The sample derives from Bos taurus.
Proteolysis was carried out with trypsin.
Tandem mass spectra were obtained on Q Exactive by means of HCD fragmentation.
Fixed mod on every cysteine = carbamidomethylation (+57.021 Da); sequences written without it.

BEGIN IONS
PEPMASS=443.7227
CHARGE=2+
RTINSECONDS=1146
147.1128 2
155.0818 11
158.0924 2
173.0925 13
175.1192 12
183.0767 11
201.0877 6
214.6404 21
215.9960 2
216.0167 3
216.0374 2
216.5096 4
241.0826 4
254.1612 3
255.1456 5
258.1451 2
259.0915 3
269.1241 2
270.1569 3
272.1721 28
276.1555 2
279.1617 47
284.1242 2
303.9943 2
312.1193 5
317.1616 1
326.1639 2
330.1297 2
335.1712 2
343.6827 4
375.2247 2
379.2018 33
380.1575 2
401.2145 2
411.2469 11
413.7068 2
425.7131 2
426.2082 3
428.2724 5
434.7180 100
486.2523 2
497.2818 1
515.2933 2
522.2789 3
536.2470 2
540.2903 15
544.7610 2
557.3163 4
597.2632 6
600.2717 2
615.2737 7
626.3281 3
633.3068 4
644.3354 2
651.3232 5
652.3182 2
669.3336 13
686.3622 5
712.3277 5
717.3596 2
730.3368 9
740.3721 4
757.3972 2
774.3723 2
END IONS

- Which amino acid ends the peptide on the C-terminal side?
  It is arginine (R).

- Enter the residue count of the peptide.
  Number of residues: 7.

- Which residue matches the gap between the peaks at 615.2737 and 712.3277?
  gap=97.0540; residue=proline (P); residue mass=97.0528

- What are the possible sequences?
  1. EEAERPR, 99%

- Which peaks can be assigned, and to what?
  158.0924 (y1-NH3); 173.0925 (int EA-CO); 175.1192 (y1); 183.0767 (int EA-H2O); 201.0877 (int EA); 241.0826 (b2-H2O); 254.1612 (y2-H2O); 255.1456 (y2-NH3); 259.0915 (b2); 270.1569 (y4-H2O²⁺); 272.1721 (y2); 279.1617 (y4²⁺); 312.1193 (b3-H2O); 330.1297 (b3); 379.2018 (y6²⁺); 411.2469 (y3-NH3); 428.2724 (y3); 434.7180 (parent-H2O²⁺); 540.2903 (y4-NH3); 557.3163 (y4); 597.2632 (b5-H2O); 615.2737 (b5); 712.3277 (b6); 740.3721 (y6-NH3); 757.3972 (y6)

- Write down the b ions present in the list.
  b2, b3, b5 and b6.

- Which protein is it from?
  Dedicator of cytokinesis 3 (DOCK3, E1B7E2), residues 2138 to 2144.